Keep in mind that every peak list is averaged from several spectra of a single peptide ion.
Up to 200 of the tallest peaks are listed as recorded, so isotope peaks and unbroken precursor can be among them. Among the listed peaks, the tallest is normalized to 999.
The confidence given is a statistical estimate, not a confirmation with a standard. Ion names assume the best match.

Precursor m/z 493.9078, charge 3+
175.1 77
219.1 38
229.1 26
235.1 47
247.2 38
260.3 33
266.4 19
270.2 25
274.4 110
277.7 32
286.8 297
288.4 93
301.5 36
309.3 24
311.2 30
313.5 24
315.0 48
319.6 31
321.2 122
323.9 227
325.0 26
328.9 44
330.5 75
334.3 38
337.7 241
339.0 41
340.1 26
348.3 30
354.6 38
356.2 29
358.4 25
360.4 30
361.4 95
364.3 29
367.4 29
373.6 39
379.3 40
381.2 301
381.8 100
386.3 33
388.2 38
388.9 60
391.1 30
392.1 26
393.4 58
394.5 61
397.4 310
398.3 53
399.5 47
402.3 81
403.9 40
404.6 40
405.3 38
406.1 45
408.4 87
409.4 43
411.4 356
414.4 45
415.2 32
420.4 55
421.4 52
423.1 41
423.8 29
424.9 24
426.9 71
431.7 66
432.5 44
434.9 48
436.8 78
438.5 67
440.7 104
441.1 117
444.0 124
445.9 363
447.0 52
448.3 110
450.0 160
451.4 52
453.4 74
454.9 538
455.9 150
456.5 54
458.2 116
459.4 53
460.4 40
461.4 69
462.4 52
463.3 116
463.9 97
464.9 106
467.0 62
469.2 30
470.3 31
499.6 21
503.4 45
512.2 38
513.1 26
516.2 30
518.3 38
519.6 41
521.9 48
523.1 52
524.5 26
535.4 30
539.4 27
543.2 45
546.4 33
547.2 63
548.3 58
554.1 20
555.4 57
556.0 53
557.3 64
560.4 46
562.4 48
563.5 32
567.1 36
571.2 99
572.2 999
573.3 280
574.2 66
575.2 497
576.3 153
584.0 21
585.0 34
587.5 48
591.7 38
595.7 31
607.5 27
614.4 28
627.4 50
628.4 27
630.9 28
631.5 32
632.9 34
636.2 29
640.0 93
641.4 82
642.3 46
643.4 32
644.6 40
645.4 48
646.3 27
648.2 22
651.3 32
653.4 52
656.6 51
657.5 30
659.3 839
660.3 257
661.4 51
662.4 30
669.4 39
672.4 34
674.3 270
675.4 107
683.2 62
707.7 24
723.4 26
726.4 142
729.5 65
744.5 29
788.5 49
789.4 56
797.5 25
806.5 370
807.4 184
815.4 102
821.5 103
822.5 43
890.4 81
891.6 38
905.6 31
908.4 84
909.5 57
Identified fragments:
175.1 → y1 +R
572.2 → y5
286.8 → y5²⁺
659.3 → y6 +S
806.5 → y7 +F
571.2 → y10²⁺ +VHV
381.2 → y10³⁺
640.0 → y11²⁺ +H
575.2 → b6
288.4 → b6²⁺
674.3 → b7 +V
337.7 → b7²⁺
821.5 → b8 +F
411.4 → b8²⁺
908.4 → b9 +S
454.9 → b9²⁺
458.2 → y4-NH3
402.3 → b8-H2O²⁺
890.4 → b9-H2O
445.9 → b9-H2O²⁺
573.3 → y5 13C
576.3 → b6 13C
660.3 → y6 13C
675.4 → b7 13C
807.4 → y7 13C
822.5 → b8 13C
891.6 → b9-H2O 13C
909.5 → b9 13C
Call: GGSHVHVFSPNGER
Posterior probability: 99%
Close rivals: nothing close
Mods: none; Molecular formula: C63H94N22O20; Calculated mass: 1478.7015 Da; Explained intensity: 48%; Protein's organism: Escherichia coli

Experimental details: The sample was prepared from Escherichia coli. Fragmented using CID. Low-resolution MS/MS; allow 0.5 m/z on fragment masses.